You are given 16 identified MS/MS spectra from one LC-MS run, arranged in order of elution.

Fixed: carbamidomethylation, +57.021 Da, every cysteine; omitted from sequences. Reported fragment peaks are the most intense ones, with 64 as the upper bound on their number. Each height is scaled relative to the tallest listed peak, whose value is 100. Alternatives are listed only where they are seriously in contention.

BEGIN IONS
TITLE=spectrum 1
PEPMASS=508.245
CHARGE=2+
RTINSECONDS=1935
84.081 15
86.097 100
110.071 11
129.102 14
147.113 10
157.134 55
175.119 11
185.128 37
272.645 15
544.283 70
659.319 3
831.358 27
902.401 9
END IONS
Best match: LAGDDPGGSAR - confident
Matched peaks: [(86.097, "immonium L/I"), (544.283, "y6"), (157.134, "a2"), (185.128, "b2"), (831.358, "y9"), (272.645, "y6++"), (175.119, "y1"), (902.401, "y10")]

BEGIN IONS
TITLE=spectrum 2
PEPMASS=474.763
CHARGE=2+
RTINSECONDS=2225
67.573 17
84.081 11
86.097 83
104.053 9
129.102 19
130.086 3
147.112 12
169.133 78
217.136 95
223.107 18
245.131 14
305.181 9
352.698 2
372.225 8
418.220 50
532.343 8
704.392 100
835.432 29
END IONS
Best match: LMGDKVSAK - confident
Matched peaks: [(704.392, "y7"), (217.136, "a2"), (86.097, "immonium L/I"), (418.220, "y8++"), (835.432, "y8"), (129.102, "y1-H2O"), (245.131, "b2"), (147.112, "y1"), (84.081, "immonium K-NH3"), (305.181, "y3"), (104.053, "immonium M"), (532.343, "y5"), (130.086, "y1-NH3"), (352.698, "y7++")]

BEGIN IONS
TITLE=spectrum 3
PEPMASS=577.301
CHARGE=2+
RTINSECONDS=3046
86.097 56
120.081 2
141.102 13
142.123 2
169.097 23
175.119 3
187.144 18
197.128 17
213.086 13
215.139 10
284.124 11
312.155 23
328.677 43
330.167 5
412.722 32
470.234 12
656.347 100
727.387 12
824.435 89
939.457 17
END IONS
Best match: LTDPAPNAAQR - confident
Matched peaks: [(656.347, "y6"), (824.435, "y8"), (86.097, "immonium L/I"), (328.677, "y6++"), (412.722, "y8++"), (169.097, "int(PA)"), (312.155, "b3-H2O"), (187.144, "a2"), (197.128, "b2-H2O"), (939.457, "y9"), (213.086, "int(DP)"), (141.102, "int(PA-CO)"), (727.387, "y7"), (470.234, "y9++"), (284.124, "int(DPA)"), (215.139, "b2"), (330.167, "b3"), (175.119, "y1")]

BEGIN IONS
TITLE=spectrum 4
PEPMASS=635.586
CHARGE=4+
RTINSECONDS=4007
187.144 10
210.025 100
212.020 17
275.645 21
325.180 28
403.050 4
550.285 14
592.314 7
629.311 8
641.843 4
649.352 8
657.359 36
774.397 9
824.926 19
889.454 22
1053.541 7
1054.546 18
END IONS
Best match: RHQQVIETGGLHVIASERHESR - probable
Matched peaks: [(325.180, "b5++"), (889.454, "y16++"), (275.645, "b4++"), (824.926, "y15++"), (550.285, "b4"), (774.397, "y14++"), (649.352, "b5"), (592.314, "y10++")]

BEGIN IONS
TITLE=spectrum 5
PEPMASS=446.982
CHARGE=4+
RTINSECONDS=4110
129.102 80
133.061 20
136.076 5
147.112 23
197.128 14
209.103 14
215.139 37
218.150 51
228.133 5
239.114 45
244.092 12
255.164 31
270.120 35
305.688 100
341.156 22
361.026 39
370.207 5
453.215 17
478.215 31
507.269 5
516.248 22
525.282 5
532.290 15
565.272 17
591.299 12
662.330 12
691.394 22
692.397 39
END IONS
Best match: THKSAIELNEALHAHN - confident
Matched peaks: [(239.114, "b2"), (270.120, "y2"), (478.215, "y4"), (341.156, "y3"), (133.061, "y1"), (453.215, "y8++"), (565.272, "y10-H2O++"), (591.299, "y5"), (662.330, "y6"), (507.269, "b5-H2O"), (525.282, "b5")]

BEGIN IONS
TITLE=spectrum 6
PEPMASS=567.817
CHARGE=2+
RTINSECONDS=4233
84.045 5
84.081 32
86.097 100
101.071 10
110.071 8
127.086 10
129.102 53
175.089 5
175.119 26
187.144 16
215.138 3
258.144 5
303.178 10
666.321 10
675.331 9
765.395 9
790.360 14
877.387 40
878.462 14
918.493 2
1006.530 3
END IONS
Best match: KQLVFTDAGR - confident
Matched peaks: [(86.097, "immonium L/I"), (84.081, "immonium K-NH3"), (175.119, "y1"), (101.071, "immonium Q"), (303.178, "y3"), (666.321, "y6"), (765.395, "y7"), (84.045, "immonium Q-NH3"), (1006.530, "y9")]

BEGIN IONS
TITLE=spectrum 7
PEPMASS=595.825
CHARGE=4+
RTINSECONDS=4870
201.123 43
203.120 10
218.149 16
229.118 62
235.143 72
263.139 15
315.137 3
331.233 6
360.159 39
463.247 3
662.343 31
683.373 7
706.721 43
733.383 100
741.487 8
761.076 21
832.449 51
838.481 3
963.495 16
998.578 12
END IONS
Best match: VYAAYHQAVNHKEQPTVILAK - probable
Matched peaks: [(235.143, "a2"), (706.721, "y19+++"), (201.123, "y2-NH3"), (761.076, "y20+++"), (218.149, "y2"), (263.139, "b2"), (998.578, "y9"), (741.487, "y7"), (331.233, "y3"), (838.481, "y15++")]
Likely co-fragmented peptide: DLMVAAQTGTGK (2+, m/z 596.30): b2 229.118, b3 360.159, y7 662.343, y8 733.383, y9 832.449, y10 963.495

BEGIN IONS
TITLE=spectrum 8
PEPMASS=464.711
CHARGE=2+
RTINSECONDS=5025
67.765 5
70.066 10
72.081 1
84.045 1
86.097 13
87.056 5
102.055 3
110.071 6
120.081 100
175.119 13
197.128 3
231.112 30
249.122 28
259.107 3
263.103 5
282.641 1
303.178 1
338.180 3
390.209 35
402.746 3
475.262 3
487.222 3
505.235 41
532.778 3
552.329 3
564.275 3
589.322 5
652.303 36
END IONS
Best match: EFFDSQR - confident
Matched peaks: [(120.081, "immonium F"), (505.235, "y4"), (652.303, "y5"), (390.209, "y3"), (249.122, "a2"), (175.119, "y1"), (263.103, "int(FD)"), (259.107, "b2-H2O"), (102.055, "a1"), (487.222, "y4-H2O"), (84.045, "immonium E-H2O"), (303.178, "y2")]

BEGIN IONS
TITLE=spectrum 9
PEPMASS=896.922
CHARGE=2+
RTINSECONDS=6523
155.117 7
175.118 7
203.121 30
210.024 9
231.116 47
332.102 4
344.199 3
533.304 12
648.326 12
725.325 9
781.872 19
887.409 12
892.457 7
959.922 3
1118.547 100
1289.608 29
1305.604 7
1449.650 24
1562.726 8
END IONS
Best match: VMLCGNPEMIDETRK - confident
Matched peaks: [(1118.547, "y9"), (231.116, "b2"), (203.121, "a2"), (1289.608, "y11"), (1449.650, "y12"), (781.872, "y13++"), (648.326, "y5"), (533.304, "y4"), (725.325, "y12++"), (1562.726, "y13"), (892.457, "y7"), (332.102, "int(CGN)"), (344.199, "b3")]

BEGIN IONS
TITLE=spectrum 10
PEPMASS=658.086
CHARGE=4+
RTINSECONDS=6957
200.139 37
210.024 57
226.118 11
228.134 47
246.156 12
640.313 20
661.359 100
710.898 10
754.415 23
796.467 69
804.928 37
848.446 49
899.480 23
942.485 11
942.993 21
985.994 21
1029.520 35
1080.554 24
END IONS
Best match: GSVNLTSSSTSTSVGIYDKDDKLVR - probable
Matched peaks: [(661.359, "y11++"), (848.446, "y15++"), (228.134, "int(NL)"), (804.928, "y14++"), (200.139, "int(NL-CO)"), (1029.520, "y19++"), (754.415, "y13++"), (942.993, "y17++ isotope"), (985.994, "y18++"), (942.485, "y17++"), (226.118, "b3-H2O"), (710.898, "y12++")]

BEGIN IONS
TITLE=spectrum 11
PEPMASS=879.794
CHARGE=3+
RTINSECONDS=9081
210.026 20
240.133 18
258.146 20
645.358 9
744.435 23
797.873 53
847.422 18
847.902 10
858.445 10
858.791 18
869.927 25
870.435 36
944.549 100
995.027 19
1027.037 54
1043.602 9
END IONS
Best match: VGTVIDPDM(+15.99)RDELHVTVVATGLGAR - probable
Matched peaks: [(944.549, "y10"), (1027.037, "y19++"), (797.873, "b14++"), (744.435, "y8"), (258.146, "b3"), (995.027, "y19-CH4SO++"), (240.133, "b3-H2O"), (847.422, "b15++"), (645.358, "y7"), (1043.602, "y11")]

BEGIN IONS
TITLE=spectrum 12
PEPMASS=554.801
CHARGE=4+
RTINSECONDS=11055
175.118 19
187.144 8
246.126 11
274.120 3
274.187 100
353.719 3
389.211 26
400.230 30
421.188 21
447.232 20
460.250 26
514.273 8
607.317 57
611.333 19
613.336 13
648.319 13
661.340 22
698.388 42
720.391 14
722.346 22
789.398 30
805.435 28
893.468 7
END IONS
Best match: GISDIIKRPGMINVDFADVR - probable
Matched peaks: [(274.187, "y2"), (607.317, "y5"), (698.388, "b13++"), (805.435, "b15++"), (389.211, "y3"), (460.250, "y4"), (722.346, "y6"), (175.118, "y1"), (720.391, "y19+++")]
Likely co-fragmented peptide: CLFINPEQFNPAGR (3+, m/z 554.94): b2 274.120, y4 400.230, b3 421.188, y5 514.273, b5 648.319, y6 661.340, y7 789.398

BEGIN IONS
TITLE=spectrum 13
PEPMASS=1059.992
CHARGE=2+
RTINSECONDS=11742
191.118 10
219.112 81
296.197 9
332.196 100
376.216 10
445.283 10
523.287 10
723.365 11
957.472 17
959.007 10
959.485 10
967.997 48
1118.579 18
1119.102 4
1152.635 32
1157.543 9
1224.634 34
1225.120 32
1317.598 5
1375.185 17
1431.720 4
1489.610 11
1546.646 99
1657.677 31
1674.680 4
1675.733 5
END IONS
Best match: AFLLQGGDCAESFAEFSAAK - confident
Matched peaks: [(332.196, "b3"), (1546.646, "y15"), (219.112, "b2"), (1657.677, "y16-NH3"), (957.472, "y9"), (723.365, "y7"), (1489.610, "y14"), (376.216, "y4"), (191.118, "a2"), (523.287, "y5"), (445.283, "b4"), (1157.543, "y11"), (1317.598, "y12"), (1674.680, "y16")]

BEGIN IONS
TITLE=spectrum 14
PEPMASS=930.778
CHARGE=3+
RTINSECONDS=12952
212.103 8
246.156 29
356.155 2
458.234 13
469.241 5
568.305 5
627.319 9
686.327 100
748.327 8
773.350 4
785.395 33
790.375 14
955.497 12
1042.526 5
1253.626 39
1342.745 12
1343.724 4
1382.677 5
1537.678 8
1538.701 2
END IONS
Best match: SGIAAENFPFCTIEPNSGIVPMPDAR - probable
Matched peaks: [(686.327, "y6"), (1253.626, "y12"), (785.395, "y7"), (246.156, "y2"), (790.375, "b8"), (458.234, "y4"), (955.497, "y9"), (627.319, "y12++"), (1537.678, "b14"), (748.327, "int(PFCTIE)"), (212.103, "int(PN)"), (1042.526, "y10"), (568.305, "int(PNSGIV)"), (469.241, "y9-H2O++"), (1382.677, "y13"), (773.350, "b8-NH3"), (356.155, "int(PNSG)")]

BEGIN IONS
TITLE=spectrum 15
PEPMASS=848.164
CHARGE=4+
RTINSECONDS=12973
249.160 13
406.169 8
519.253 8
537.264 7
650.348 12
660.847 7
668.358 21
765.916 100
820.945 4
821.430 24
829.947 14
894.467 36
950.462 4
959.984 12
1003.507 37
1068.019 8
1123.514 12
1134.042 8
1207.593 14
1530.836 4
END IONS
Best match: EGPGTLITIDEEESMEQPIISGIAFNRDEAK - probable
Matched peaks: [(765.916, "y14++"), (1003.507, "y18++"), (894.467, "y16++"), (821.430, "y15-NH3++"), (668.358, "b7"), (829.947, "y15++"), (1207.593, "y11"), (650.348, "b7-H2O"), (959.984, "y17++"), (1068.019, "y19++"), (537.264, "b6-H2O"), (660.847, "y12++"), (950.462, "y8"), (1530.836, "y14"), (820.945, "y15-H2O++")]

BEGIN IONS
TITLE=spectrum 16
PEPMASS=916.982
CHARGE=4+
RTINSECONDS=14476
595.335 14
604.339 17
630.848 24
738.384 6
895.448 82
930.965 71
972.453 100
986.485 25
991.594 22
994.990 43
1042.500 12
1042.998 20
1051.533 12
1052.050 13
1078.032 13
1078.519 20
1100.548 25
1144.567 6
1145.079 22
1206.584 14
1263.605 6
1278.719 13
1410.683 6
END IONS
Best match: VVIVTAHSAIDTAVDAIQAGAADYLVKPCSPDQLR - probable
Matched peaks: [(972.453, "y8"), (895.448, "y16++"), (930.965, "y17++"), (994.990, "y18++"), (986.485, "y18-NH3++"), (1100.548, "y9"), (630.848, "b13-H2O++"), (991.594, "b10"), (604.339, "b12++"), (595.335, "b12-H2O++"), (1278.719, "b13"), (1051.533, "y19++"), (1144.567, "y21++"), (738.384, "y12++")]

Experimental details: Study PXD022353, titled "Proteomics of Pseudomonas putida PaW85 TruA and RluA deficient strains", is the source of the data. The biological material was derived from Pseudomonas putida KT2440. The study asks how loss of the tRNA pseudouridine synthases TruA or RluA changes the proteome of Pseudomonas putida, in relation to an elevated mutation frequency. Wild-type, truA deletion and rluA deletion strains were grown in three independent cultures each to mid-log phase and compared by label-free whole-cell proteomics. Recorded for this sample: strain: PaW85 (KT2440 isogenic); material: whole cells; genotype: wild type; medium: M9 glucose + casamino acids; time: mid-log phase. The digesting enzyme was trypsin. Data were collected on LTQ Orbitrap XL.